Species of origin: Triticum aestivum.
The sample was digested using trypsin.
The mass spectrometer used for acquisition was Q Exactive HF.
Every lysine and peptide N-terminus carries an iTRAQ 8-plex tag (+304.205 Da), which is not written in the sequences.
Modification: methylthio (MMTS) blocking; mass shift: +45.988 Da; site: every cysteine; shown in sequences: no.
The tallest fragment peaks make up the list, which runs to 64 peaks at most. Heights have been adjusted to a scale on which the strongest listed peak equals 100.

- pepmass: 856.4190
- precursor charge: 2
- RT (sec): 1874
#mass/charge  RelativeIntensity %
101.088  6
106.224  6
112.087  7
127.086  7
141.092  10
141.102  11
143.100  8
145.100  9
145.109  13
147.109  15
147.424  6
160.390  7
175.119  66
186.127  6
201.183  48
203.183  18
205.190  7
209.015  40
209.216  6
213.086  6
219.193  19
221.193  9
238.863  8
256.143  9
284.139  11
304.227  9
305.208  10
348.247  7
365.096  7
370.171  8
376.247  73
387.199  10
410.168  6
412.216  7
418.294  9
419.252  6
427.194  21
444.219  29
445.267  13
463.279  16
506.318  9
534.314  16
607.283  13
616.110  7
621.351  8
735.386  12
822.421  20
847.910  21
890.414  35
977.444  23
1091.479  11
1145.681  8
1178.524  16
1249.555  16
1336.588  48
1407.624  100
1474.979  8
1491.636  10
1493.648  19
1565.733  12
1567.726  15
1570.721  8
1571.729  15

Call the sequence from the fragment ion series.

The precursor ion (m/z 856.4190, charge 2+) has a neutral mass of 1710.823 Da.

The y series is read from the C-terminus and starts from water plus a proton (19.018):
y1 175.119: +156.101 = R
y3 387.199: +212.080 = possibly D + P
y4 444.219: +57.020 = G
y5 607.283: +163.064 = Y
y7 890.414: +283.131 = possibly P + W
y8 977.444: +87.030 = S
y9 1091.479: +114.035 = N
y10 1178.524: +87.045 = S
y11 1249.555: +71.031 = A
y12 1336.588: +87.033 = S
MH+ - last y ion: 375.24 = A with the terminal +304.21

b series, reading in from the N-terminus, initial value a proton (1.007):
b1 376.247: +375.240 = A with the terminal +304.21
b2 463.279: +87.032 = S
b3 534.314: +71.035 = A
b4 621.351: +87.037 = S
b5 735.386: +114.035 = N
b6 822.421: +87.035 = S

That gives ASASNS[gap 283.131]YG[gap 212.080]R; these steps do not settle the rest.

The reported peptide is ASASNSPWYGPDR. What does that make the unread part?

- PW: calculated 283.132, observed 283.131
- PD: calculated 212.080, observed 212.080
Whole peptide: calculated 1710.827 Da, measured 1710.823.

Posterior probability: 99%
Fragment ions: 112.087 -> imm(R-NH3), 175.119 -> y1, 213.086 -> int PD, 256.143 -> int PW-CO, 284.139 -> int PW, 370.171 -> y3-NH3, 376.247 -> b1, 387.199 -> y3, 427.194 -> y4-NH3, 444.219 -> y4, 445.267 -> b2-H2O, 463.279 -> b2, 506.318 -> a3, 534.314 -> b3, 607.283 -> y5, 621.351 -> b4, 735.386 -> b5, 822.421 -> b6, 847.910 -> p-NH3^2+, 890.414 -> y7, 977.444 -> y8, 1091.479 -> y9, 1178.524 -> y10, 1249.555 -> y11, 1336.588 -> y12